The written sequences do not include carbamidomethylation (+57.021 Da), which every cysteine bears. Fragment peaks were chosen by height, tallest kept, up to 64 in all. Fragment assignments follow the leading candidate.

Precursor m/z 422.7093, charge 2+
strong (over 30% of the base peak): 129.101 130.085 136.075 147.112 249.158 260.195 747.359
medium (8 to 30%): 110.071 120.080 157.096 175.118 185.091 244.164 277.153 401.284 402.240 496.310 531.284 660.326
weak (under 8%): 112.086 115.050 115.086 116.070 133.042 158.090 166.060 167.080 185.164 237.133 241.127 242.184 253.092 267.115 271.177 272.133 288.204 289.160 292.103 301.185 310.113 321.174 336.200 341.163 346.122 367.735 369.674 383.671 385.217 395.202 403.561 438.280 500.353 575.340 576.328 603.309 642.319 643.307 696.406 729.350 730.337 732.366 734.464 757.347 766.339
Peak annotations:
112.09,Imm-R-NH3
157.10,a2
158.09,y1-NH3
167.08,b2-H2O
175.12,y1
185.09,b2
272.13,y2-NH3
289.16,y2
346.12,int SEE
385.22,y3-NH3
402.24,y3
531.28,y4
642.32,y5-H2O
660.33,y5
729.35,y6-H2O
730.34,y6-NH3
747.36,y6
ID: PSEELNR (secure)
Molecular formula: C34H57N11O14
Mass error: -5.4 ppm
Matched intensity: 30%
Cleavages seen: 6 of 6
From protein: Eukaryotic translation initiation factor 4 gamma 1 (EIF4G1, Q04637)
Protein's organism: Homo sapiens
Residues whose order the peaks leave open: none

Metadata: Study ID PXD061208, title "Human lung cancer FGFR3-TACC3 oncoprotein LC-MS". Species sampled: Homo sapiens. Recorded for this sample: strain: A549; material: cell lysate immunoprecipitate; extract: anti-FLAG immunoprecipitation. The protease here was trypsin. Peptides were fragmented with HCD and the spectra were recorded on Orbitrap Exploris 480.